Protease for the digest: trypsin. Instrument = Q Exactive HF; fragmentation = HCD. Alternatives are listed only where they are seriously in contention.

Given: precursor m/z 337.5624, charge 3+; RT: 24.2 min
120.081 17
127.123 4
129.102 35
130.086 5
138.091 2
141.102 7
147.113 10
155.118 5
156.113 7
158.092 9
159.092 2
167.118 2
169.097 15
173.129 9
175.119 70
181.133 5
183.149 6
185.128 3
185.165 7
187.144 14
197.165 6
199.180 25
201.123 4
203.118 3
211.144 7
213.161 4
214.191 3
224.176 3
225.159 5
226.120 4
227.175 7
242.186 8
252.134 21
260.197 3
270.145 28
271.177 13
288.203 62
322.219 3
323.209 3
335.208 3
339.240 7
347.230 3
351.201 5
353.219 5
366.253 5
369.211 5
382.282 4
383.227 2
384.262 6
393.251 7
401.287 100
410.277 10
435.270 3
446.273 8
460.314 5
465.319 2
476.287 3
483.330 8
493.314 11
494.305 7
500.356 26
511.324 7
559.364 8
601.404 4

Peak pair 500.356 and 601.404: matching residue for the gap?
Observed 101.048, residue mass 101.048, matched to threonine (T).

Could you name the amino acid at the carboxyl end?
That is arginine (R).

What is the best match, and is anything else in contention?
KLPATVLIR
Confidence in the match: 99%
Alternatives: none found

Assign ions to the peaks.
| m/z | ion |
|---|---|
| 175.119 | y1 |
| 288.203 | y2 |
| 401.287 | y3 |
| 500.356 | y4 |
| 601.404 | y5 |
| 242.186 | b2 |
| 339.240 | b3 |
| 410.277 | b4 |
| 511.324 | b5 |
| 158.092 | y1-NH3 |
| 271.177 | y2-NH3 |
| 384.262 | y3-NH3 |
| 483.330 | y4-NH3 |
| 224.176 | b2-H2O |
| 225.159 | b2-NH3 |
| 393.251 | b4-NH3 |
| 493.314 | b5-H2O |
| 214.191 | a2 |
| 382.282 | a4 |
| 141.102 | int(PA-CO) |
| 169.097 | int(PA) |
| 173.129 | int(TV-CO) |
| 183.149 | int(LP-CO) |
| 185.165 | int(VL-CO) |
| 199.180 | int(LI-CO) |
| 201.123 | int(TV) |
| 211.144 | int(LP) |
| 213.161 | int(VL) |
| 227.175 | int(LI) |
| 252.134 | int(PAT-H2O) |
| 270.145 | int(PAT) |
| 369.211 | int(PATV) |
| 383.227 | int(LPAT) |

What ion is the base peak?
The peak at m/z 401.287 belongs to y3, i.e. the last 3 residues (LIR), charge 1+.

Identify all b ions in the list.
b2, b3, b4 and b5.

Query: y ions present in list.
y1, y2, y3, y4 and y5.

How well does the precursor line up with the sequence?
The calculated value is m/z 337.5622, and the resulting error is +0.6 ppm.